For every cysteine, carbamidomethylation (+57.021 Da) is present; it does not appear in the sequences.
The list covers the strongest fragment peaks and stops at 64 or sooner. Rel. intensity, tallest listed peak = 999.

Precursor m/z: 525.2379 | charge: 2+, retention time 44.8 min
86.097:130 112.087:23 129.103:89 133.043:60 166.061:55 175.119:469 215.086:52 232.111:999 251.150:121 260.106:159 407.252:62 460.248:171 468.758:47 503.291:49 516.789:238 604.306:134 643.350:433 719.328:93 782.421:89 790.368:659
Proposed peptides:
1. CVADNSLDR: 98%
PTMs: only the fixed ones
Chemical formula: C40H68N14O17S
Theoretical neutral mass: 1048.4608 Da
Error: +0.5 ppm
Intensity explained: 66%
Cleavages seen: 4 of 8
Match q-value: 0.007
Organism: Pseudomonas putida
Order not shown by the fragments: C1-V2, N5-D8
Fragment assignments: {"232.111": "a2", "790.368": "y7", "175.119": "y1", "260.106": "b2", "604.306": "y5", "86.097": "Imm-L/I", "719.328": "y6", "133.043": "a1", "112.087": "Imm-R-NH3"}

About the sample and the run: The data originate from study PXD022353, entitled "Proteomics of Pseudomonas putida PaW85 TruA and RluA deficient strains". The sample comes from Pseudomonas putida KT2440. Sample details: strain: PaW85 (KT2440 isogenic); material: whole cells; genotype: wild type; medium: M9 glucose + casamino acids; time: mid-log phase. Proteins were digested with trypsin. Acquired on LTQ Orbitrap XL.